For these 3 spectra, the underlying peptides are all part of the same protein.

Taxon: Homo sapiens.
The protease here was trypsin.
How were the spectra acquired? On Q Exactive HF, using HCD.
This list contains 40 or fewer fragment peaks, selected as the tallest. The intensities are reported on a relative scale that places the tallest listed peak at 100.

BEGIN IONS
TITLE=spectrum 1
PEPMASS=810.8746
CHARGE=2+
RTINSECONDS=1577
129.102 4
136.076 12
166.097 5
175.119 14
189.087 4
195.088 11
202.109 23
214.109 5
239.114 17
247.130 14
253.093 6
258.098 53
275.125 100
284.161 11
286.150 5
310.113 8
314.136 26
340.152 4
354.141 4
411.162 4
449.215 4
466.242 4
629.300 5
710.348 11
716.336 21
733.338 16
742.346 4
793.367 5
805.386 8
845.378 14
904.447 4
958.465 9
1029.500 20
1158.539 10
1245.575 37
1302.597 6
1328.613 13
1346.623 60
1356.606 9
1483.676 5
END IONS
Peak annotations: {"175.119": "y1", "466.242": "y3", "629.300": "y4", "716.336": "y5", "845.378": "y6", "958.465": "y7", "1029.500": "y8", "1158.539": "y9", "1245.575": "y10", "1346.623": "y11", "1483.676": "y12", "742.346": "y12(2+)", "275.125": "b2", "286.150": "y2-17", "449.215": "y3-17", "1328.613": "y11-18", "733.338": "y12-18(2+)", "247.130": "a2", "189.087": "int. TS", "239.114": "int. HT", "136.076": "Y immonium"}
First choice: HHTSEAIESYYQR, probability 0.99

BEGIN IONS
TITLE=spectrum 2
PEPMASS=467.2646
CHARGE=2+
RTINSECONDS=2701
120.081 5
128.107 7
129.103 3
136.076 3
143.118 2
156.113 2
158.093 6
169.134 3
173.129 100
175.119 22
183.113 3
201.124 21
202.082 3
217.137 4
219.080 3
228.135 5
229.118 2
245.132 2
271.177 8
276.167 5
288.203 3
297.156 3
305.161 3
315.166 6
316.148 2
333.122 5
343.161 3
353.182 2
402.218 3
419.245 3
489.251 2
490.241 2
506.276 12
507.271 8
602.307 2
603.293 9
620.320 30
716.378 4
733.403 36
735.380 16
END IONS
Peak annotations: {"175.119": "y1", "288.203": "y2", "419.245": "y3", "506.276": "y4", "620.320": "y5", "733.403": "y6", "201.124": "b2", "158.093": "y1-17", "271.177": "y2-17", "402.218": "y3-17", "489.251": "y4-17", "602.307": "y5-18", "603.293": "y5-17", "716.378": "y6-17", "183.113": "b2-18", "173.129": "a2", "202.082": "int. NS", "217.137": "int. ML-28", "219.080": "int. SM", "228.135": "int. IN", "245.132": "int. ML", "297.156": "int. INS-18", "315.166": "int. INS", "333.122": "int. NSM"}
First choice: SIINSMLR, probability 0.99

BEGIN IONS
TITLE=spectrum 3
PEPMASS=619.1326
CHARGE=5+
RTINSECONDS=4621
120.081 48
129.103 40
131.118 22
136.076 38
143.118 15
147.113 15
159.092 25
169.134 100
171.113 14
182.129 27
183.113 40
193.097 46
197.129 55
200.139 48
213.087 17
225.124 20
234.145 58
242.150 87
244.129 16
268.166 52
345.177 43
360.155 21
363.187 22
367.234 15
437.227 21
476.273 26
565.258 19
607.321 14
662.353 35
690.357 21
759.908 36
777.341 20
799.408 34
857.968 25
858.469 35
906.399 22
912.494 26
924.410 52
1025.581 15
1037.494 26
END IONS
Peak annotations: {"147.113": "y1", "234.145": "y2", "363.187": "y3", "476.273": "y4", "662.353": "y5", "799.408": "y6", "912.494": "y7", "1025.581": "y8", "759.908": "y13(2+)", "857.968": "y15(2+)", "565.258": "b5", "777.341": "b7", "924.410": "b8", "1037.494": "b9", "129.103": "y1-18", "345.177": "y3-18", "906.399": "b8-18", "193.097": "a2", "143.118": "int. VA-28", "169.134": "int. VP-28", "171.113": "int. VA", "197.129": "int. VP", "213.087": "int. PD", "242.150": "int. LQ", "244.129": "int. DK", "268.166": "int. PVA", "360.155": "int. PDF", "367.234": "int. VPVA", "437.227": "int. IHW", "120.081": "F immonium", "136.076": "Y immonium", "159.092": "W immonium", "858.469": "y15(2+) iso1"}
First choice: GYDKTPDFILQVPVAVEGHIIHWIESK, probability 0.99

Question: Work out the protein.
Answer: CDAN1-interacting nuclease 1 (CDIN1, Q9Y2V0).

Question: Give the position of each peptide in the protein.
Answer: HHTSEAIESYYQR (59-71), SIINSMLR (119-126), GYDKTPDFILQVPVAVEGHIIHWIESK (190-216).

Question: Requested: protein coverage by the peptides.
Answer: A total of 48 of 281 residues (17%).